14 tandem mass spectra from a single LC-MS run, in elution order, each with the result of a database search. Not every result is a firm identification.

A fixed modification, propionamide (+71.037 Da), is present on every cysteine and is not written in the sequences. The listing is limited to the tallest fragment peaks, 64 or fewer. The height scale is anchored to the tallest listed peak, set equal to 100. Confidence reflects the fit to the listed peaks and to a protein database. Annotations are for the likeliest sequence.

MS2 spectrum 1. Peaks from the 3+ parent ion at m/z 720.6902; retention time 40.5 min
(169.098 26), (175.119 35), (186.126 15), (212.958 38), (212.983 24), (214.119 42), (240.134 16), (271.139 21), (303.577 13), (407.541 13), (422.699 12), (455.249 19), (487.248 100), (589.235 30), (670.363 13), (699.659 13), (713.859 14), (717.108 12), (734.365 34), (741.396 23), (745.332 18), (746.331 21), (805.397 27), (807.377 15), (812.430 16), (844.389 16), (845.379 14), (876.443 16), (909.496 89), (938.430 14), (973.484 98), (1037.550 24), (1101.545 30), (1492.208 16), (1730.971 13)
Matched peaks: y10(2+) at 487.248, y10 at 973.484, internal NV at 214.119, y1 at 175.119, y7 at 734.365, b5 at 589.235, y12 at 1101.545, y8 at 805.397, internal AP at 169.098, y12-64 at 1037.550, y8-64 at 741.396, internal NVG at 271.139, b7+i at 746.331, y10-64(2+) at 455.249, b7 at 745.332, y9 at 876.443, internal APA at 240.134, b8 at 844.389, internal NV-28 at 186.126, y7-64 at 670.363
ID: SNCNVGVVNVGAPAAGM[Oxidation]NAAVR as its M+2 isotope - high
Theoretical neutral mass: 2157.0419 Da
Share of listed intensity explained: 66%
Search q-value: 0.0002
Residues whose order the peaks leave open: S1-V5, G6-V7, N9-V10, G11-A12, G16-V21

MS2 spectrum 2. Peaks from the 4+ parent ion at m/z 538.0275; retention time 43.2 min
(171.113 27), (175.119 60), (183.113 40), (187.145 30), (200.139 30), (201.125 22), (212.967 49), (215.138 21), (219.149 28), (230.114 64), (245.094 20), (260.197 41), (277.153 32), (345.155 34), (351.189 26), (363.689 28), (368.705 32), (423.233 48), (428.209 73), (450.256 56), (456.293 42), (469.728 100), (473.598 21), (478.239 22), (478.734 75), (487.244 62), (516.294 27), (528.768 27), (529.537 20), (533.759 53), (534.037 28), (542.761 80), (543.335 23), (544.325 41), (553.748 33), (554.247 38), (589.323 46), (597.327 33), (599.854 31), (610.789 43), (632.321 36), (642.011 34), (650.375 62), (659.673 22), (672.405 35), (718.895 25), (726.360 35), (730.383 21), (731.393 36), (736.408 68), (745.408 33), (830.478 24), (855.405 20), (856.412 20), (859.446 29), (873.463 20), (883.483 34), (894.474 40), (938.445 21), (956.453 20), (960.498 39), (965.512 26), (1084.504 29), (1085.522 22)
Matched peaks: b8-18(2+) at 469.728, b9(2+) at 542.761, b8(2+) at 478.734, b7(2+) at 428.209, y6 at 736.408, internal AGT at 230.114, b4 at 450.256, b9-18(2+) at 533.759, y8 at 894.474, b6 at 726.360, y6-64 at 672.405, b5 at 597.327, y6(2+) at 368.705, b9 at 1084.504, b6(2+) at 363.689, b3 at 351.189, y9 at 965.512, y8-64 at 830.478, b8-18 at 938.445, b8 at 956.453, b7+i at 856.412, b7 at 855.405
ID: RGHVFEETQVAGTPM[Oxidation]FVVK as its M+1 isotope - very high
Theoretical neutral mass: 2147.0834 Da
Share of listed intensity explained: 41%
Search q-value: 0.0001
Residues whose order the peaks leave open: R1-H3, G12-T13, P14-K19

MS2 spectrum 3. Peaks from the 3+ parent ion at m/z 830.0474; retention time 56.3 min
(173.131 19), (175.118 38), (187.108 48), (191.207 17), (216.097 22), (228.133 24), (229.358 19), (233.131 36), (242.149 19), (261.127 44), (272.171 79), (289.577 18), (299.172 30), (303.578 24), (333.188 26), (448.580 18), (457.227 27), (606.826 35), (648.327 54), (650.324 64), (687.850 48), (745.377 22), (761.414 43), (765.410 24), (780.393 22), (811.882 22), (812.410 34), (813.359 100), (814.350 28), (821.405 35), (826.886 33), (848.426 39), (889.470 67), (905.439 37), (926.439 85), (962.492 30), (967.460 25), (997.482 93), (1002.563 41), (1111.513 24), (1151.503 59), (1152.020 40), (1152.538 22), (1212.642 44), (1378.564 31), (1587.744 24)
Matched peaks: y6 at 813.359, y8 at 997.482, y7 at 926.439, y2 at 272.171, y5 at 650.324, y20(2+) at 1151.503, b2 at 187.108, y1 at 175.118, b13 at 1378.564, y14 at 1587.744
ID: SVGQYDNHGSFGELALM[Dioxidation]YNTPR - low

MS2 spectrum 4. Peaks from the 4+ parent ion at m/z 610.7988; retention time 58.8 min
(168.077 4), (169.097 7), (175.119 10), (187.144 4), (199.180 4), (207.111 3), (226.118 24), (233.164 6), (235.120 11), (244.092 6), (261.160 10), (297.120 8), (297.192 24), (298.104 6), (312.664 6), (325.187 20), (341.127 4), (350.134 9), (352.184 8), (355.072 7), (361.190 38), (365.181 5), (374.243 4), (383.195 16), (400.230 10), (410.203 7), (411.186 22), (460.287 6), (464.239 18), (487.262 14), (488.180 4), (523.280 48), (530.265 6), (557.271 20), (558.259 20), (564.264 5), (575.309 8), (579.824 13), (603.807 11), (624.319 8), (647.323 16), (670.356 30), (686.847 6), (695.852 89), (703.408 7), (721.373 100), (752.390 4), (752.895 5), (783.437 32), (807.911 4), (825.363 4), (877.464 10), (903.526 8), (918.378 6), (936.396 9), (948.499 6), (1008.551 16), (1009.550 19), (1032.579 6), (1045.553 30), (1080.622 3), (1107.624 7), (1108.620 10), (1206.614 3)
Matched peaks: y12(2+) at 695.852, y12(3+) at 464.239, y11(2+) at 647.323, y10(2+) at 603.807, y7-17(2+) at 400.230, y1 at 175.119, b8 at 936.396, b3 at 350.134, y5 at 575.309, y8 at 903.526, y6 at 703.408, y9 at 1032.579, y4 at 460.287, b8-18 at 918.378, y12-18(2+) at 686.847, y13(2+)+i at 752.895, b5 at 564.264, y13(2+) at 752.390, y14-17(2+) at 807.911, internal PSCE at 488.180, a2 at 207.111, y10 at 1206.614
ID: YADLTEDQLPSCESLKDTIAR as its M+1 isotope - very high
Theoretical neutral mass: 2438.1635 Da
Share of listed intensity explained: 28%
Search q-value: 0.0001
Residues whose order the peaks leave open: Y1-D3, L4-T5, E6-Q8, S14-L15, T18-A20

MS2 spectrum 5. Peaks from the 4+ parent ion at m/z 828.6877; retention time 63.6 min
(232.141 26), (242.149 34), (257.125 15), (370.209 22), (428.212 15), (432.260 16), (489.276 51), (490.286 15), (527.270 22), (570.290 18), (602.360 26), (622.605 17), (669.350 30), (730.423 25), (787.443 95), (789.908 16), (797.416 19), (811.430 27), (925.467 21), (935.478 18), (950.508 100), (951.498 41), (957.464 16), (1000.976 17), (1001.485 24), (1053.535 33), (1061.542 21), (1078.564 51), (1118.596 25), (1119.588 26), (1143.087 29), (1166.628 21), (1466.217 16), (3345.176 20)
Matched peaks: y10 at 950.508, y9 at 787.443, y11 at 1078.564, y5 at 489.276, internal QI at 242.149, b9 at 1053.535, b6 at 669.350, y6 at 602.360, y2 at 232.141, y8 at 730.423, internal QQI at 370.209, b10 at 1166.628, b8 at 925.467, y11-17 at 1061.542, b7 at 797.416, y4 at 432.260, internal QQ at 257.125, internal TPTQ at 428.212
ID: ITPTQQQQQIQLDAQAAQQLQYGGALGTVGR as its M+1 isotope - high
Theoretical neutral mass: 3309.7066 Da
Share of listed intensity explained: 64%
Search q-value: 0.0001
Residues whose order the peaks leave open: I1-Q6, Q11-L20, G24-A25, T28-V29, G30-R31

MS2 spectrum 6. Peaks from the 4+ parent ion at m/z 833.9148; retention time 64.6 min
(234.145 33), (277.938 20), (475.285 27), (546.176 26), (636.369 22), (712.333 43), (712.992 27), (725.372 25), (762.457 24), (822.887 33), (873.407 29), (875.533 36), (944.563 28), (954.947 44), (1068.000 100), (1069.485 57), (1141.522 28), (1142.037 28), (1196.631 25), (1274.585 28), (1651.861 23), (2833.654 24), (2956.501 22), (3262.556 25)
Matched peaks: y19(2+) at 1068.000, y17(2+) at 954.947, y19(3+) at 712.333, b8 at 875.533, y15(2+) at 822.887, y2 at 234.145, y16(2+) at 873.407, y20(2+) at 1141.522, y11 at 1274.585, y4 at 475.285, b10 at 1196.631, y6 at 725.372, b7 at 762.457
ID: IIHSPLTICFPEYTGANKYDEAASYIQSK as its M+2 isotope - high
Theoretical neutral mass: 3329.6278 Da
Share of listed intensity explained: 61%
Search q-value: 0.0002
Residues whose order the peaks leave open: I1-T7, P11-E12, G15-K18, Y19-A23, S24-Y25, I26-Q27, S28-K29

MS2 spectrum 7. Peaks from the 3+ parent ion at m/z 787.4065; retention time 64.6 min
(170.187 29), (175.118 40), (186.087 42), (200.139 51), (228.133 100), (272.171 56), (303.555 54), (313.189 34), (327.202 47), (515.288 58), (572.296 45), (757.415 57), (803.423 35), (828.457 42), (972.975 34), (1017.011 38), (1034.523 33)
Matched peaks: b2 at 228.133, y5 at 515.288, y7 at 757.415, y2 at 272.171, a2 at 200.139, b3 at 327.202, y8 at 828.457, y1 at 175.118
ID: NLVFEDNDNKLEVAELSGVPR as its M+2 isotope - high
Theoretical neutral mass: 2357.1863 Da
Share of listed intensity explained: 57%
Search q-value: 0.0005
Residues whose order the peaks leave open: N1-L2, F4-V13, E15-L16, S17-V19

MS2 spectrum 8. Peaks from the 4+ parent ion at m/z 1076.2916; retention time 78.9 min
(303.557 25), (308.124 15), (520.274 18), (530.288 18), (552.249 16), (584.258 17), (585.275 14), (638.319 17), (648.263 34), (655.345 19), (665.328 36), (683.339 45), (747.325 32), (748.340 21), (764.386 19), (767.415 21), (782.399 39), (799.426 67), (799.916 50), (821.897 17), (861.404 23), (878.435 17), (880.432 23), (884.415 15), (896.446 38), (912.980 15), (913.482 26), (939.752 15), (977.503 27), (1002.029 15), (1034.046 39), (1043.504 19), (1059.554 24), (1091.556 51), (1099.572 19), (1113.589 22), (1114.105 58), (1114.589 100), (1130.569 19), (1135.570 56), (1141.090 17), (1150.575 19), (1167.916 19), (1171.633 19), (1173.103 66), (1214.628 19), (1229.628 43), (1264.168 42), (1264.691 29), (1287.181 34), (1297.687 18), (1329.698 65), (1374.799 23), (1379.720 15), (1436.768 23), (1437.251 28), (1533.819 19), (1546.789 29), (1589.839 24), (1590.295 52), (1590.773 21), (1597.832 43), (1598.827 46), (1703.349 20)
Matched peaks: y15(2+) at 799.426, y21(2+) at 1173.103, y24(2+) at 1329.698, y29(2+) at 1590.295, y20(2+) at 1091.556, y15+i at 1598.827, b6 at 683.339, y15 at 1597.832, y22(2+) at 1229.628, y19(2+) at 1034.046, b7 at 782.399, b8 at 896.446, b6-18 at 665.328, y28(2+) at 1546.789, y18(2+) at 977.503, y17(2+)+i at 913.482, y20-64(2+) at 1059.554, y26(2+) at 1436.768, y31(2+) at 1703.349, a6 at 655.345, b7-18 at 764.386, y11 at 1214.628, y10 at 1099.572, y24-64(2+) at 1297.687, b8-18 at 878.435, y21-64(2+) at 1141.090, b5-18 at 552.249, internal YGS at 308.124, y17(2+) at 912.980
ID: VYGSYLVNPESGYN[Deamidated]VSLLYDLENLPASKDSIVHQAGM[Oxidation]LK as its M+1 isotope - low / VYGSYLVNPESGYNVSLLYDLENLPASKDSIVHQAGM[Oxidation]LK as its M+2 isotope - very low

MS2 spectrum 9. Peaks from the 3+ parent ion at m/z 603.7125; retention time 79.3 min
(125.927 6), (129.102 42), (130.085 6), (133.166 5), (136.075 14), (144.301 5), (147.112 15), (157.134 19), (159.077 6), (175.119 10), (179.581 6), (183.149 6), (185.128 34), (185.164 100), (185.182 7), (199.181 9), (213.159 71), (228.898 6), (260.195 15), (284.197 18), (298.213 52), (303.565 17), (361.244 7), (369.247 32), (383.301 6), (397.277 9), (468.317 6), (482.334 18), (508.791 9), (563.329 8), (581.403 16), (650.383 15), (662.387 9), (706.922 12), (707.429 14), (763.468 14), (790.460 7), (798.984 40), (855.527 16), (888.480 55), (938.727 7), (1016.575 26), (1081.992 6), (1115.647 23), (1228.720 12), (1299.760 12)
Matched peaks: a2 at 185.164, b2 at 213.159, y7 at 888.480, internal LAL at 298.213, y1-18 at 129.102, y14(2+) at 798.984, internal LA at 185.128, internal ALLA at 369.247, y8 at 1016.575, y9 at 1115.647, internal LA-28 at 157.134, b3 at 284.197, y15(2+) at 855.527, b6 at 581.403, y11(2+) at 650.383, y1 at 147.112, y2 at 260.195, y13(2+) at 763.468, y12(2+)+i at 707.429, y11 at 1299.760, y12(2+) at 706.922, y10 at 1228.720, y8(2+) at 508.791, b4 at 397.277, y5 at 662.387, y3 at 361.244, y1-17 at 130.085
ID: VLALLALVKPEVW[Oxidation]TLK - moderate

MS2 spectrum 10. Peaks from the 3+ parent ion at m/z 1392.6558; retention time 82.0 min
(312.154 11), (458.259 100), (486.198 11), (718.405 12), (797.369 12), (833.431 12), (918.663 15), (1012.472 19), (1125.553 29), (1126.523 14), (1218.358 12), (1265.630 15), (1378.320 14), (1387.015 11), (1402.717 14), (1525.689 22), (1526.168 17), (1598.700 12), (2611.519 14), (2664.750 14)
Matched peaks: y4 at 458.259, b10 at 1125.553, y11 at 1265.630, y12 at 1402.717, b7 at 797.369, y7 at 833.431, y6 at 718.405, internal PDV at 312.154
ID: IPDPSTWTLNPDASYVYYCANETVHGVEFDFIPDVK as its M+2 isotope - low / IPDPSTWTLNPDASYVYYCAN[Deamidated]ETVHGVEFDFIPDVK as its M+1 isotope - very low

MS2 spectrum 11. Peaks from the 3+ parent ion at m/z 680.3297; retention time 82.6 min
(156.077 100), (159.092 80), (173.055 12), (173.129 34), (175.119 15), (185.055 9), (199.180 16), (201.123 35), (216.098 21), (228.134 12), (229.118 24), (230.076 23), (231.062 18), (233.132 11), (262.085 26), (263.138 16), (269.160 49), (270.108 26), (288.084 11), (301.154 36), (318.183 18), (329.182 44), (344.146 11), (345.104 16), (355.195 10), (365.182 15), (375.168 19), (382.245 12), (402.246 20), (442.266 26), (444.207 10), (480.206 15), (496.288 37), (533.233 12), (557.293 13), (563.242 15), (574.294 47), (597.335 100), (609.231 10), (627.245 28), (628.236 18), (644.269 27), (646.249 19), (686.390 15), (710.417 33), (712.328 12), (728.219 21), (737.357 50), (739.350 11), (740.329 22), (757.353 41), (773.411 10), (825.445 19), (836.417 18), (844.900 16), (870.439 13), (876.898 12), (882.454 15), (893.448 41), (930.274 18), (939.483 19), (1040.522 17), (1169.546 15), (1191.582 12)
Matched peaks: y5 at 597.335, y1 at 156.077, y2 at 269.160, internal LTN at 329.182, b7 at 757.353, y4 at 496.288, y6 at 710.417, b6-17 at 627.245, b6 at 644.269, b3 at 270.108, internal LTNL at 442.266, internal DGG at 230.076, b7-17 at 740.329, y7 at 825.445, internal LNM[Oxidation] at 375.168, y9 at 939.483, internal DDGG at 345.104, b4-18 at 365.182, y11 at 1169.546, b5-17 at 480.206, b8 at 870.439, y3 at 382.245, b2 at 173.055, internal DDG at 288.084, internal LDD at 344.146, b7-18 at 739.350, internal DLTN at 444.207
ID: DGPLNM[Oxidation]ILDDGGDLTNLIH - very high
Theoretical neutral mass: 2037.9677 Da
Share of listed intensity explained: 49%
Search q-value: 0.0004
Residues whose order the peaks leave open: D1-G2, L4-M6

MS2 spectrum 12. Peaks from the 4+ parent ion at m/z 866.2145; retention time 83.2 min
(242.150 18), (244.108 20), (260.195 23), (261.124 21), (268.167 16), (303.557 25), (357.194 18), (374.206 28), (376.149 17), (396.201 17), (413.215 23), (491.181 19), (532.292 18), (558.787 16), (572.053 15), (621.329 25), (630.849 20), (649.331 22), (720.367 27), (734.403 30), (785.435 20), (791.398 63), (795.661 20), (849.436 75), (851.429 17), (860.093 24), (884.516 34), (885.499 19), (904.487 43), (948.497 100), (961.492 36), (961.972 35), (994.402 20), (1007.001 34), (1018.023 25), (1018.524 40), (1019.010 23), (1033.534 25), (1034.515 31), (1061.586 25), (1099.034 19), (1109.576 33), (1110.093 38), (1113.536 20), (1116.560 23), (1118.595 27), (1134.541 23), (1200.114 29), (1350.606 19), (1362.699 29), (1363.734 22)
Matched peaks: y8 at 948.497, y7 at 849.436, b7 at 791.398, b8 at 904.487, b18(2+)+i at 1018.524, b17(2+) at 961.492, b20-17(2+) at 1109.576, y6 at 734.403, b12 at 1362.699, internal PYI at 374.206, b6 at 720.367, b9 at 1033.534, b18(2+) at 1018.023, y9 at 1061.586, y5 at 621.329, b10-18 at 1116.560, y2 at 260.195, b5 at 649.331, internal PY at 261.124, y7-64 at 785.435, internal DLDM[Oxidation] at 491.181, b7(2+) at 396.201, internal LDM[Oxidation] at 376.149, b10-18(2+) at 558.787
ID: DRTYLAALETLDNGKPYIISYLVDLDM[Oxidation]VLK as its M+3 isotope - low / DRTYLAALETLDN[Deamidated]GKPYIISYLVDLDM[Oxidation]VLK as its M+2 isotope - very low

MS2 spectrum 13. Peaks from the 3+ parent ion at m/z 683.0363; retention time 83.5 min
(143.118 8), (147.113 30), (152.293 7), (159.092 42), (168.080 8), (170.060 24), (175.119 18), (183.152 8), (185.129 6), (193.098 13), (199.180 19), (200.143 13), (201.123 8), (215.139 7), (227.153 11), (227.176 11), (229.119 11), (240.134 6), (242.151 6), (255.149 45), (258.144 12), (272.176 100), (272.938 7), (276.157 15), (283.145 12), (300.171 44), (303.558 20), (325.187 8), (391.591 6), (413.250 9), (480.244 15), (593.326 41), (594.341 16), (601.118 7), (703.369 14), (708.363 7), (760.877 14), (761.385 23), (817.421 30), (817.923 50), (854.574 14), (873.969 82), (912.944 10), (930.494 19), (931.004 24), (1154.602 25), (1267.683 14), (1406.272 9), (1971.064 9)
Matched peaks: a2 at 272.176, y15(2+) at 873.969, y14(2+)+i at 817.923, b2 at 300.171, W immonium at 159.092, y5 at 593.326, y14(2+) at 817.421, y1 at 147.113, y16(2+)+i at 931.004, y13(2+)+i at 761.385, y16(2+) at 930.494, internal LI-28 at 199.180, y2 at 276.157, y4 at 480.244, y13(2+) at 760.877, y12(2+) at 703.369, y2-18 at 258.144, internal LI at 227.176, internal LD at 229.119, b3 at 413.250, internal LD-28 at 201.123, y6 at 708.363
ID: WLILDEADRILDLGFEK as its M+1 isotope - very high
Theoretical neutral mass: 2045.0833 Da
Share of listed intensity explained: 65%
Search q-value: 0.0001
Residues whose order the peaks leave open: E6-L11, G14-F15

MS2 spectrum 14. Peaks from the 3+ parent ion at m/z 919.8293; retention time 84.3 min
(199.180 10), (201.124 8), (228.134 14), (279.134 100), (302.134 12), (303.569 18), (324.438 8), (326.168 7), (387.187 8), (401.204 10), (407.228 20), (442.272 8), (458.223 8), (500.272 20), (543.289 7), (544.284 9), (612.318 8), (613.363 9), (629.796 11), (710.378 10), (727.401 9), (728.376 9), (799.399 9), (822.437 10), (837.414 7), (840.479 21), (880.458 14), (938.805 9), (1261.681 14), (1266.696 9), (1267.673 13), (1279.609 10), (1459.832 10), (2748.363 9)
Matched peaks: y2 at 279.134, b8 at 840.479, y3 at 407.228, b5 at 500.272, y11 at 1261.681, internal IN at 228.134, internal TEA at 302.134, b7-17 at 710.378, b4 at 401.204, b6 at 613.363, b7 at 727.401, internal VT at 201.124, y16-17(2+) at 837.414
ID: AITDVINIGIGGSDLGPLMVTEALKPY - high
Theoretical neutral mass: 2756.4670 Da
Share of listed intensity explained: 56%
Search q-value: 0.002
Residues whose order the peaks leave open: A1-D4, G9-G16, P17-L24, P26-Y27

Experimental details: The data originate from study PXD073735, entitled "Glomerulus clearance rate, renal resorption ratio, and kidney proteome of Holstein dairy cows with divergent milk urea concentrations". Species sampled: Bos taurus. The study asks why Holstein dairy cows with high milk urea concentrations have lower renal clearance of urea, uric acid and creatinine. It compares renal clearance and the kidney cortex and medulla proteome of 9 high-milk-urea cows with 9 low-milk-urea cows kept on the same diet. Proteolytic enzyme: trypsin. Mass spectrometer: Q Exactive HF.